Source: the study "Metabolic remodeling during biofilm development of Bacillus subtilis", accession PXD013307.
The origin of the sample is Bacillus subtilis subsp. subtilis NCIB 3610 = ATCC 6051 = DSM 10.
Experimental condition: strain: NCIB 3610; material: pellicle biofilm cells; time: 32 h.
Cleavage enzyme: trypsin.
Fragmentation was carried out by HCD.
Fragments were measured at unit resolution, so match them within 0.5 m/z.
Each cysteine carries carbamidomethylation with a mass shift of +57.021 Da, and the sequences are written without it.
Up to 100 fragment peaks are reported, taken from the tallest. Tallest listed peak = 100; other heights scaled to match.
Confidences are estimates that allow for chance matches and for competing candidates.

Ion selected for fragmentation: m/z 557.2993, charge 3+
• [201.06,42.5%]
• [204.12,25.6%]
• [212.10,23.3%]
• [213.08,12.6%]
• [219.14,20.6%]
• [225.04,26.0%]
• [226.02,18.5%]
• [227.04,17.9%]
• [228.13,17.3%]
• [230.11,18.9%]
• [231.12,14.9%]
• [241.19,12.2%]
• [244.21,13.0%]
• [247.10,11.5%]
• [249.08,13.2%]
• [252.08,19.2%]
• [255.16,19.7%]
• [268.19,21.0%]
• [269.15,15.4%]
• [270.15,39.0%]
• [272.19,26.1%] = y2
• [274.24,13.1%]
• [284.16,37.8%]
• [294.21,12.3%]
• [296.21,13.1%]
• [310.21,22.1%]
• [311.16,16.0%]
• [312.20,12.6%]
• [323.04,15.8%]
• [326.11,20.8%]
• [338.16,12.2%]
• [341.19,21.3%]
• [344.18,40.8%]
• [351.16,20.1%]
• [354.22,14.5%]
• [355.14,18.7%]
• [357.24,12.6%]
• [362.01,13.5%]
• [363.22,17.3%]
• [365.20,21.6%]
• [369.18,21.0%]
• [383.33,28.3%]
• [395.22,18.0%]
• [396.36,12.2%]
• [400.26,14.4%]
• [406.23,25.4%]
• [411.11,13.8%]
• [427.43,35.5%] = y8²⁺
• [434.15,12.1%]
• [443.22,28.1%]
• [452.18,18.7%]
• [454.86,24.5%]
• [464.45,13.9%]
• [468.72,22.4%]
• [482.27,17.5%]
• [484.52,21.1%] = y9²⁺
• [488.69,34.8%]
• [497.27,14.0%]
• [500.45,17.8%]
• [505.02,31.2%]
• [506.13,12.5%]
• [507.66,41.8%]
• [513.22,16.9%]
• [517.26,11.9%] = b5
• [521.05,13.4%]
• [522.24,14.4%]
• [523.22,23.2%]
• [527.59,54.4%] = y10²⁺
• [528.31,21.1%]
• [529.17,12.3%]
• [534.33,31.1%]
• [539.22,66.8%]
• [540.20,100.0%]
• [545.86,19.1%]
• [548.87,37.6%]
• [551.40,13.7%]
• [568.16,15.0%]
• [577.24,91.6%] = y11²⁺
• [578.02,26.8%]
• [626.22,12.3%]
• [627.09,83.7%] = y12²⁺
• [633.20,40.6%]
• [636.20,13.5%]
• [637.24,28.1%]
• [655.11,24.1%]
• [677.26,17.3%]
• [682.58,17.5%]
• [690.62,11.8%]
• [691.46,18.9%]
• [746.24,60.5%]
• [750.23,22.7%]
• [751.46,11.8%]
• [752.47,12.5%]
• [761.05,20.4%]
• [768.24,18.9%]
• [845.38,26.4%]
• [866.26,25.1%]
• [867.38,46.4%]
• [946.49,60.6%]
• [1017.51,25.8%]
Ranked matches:
- MGTQVVSNPLAGSRPR: 90%
Modifications: none
Explained intensity: 13%
Protein match: Isochorismate synthase DhbC (dhbC, P45744)
Protein positions: 207-222
Residues the ladder does not order: M1-Q4, P9-R14, P15-R16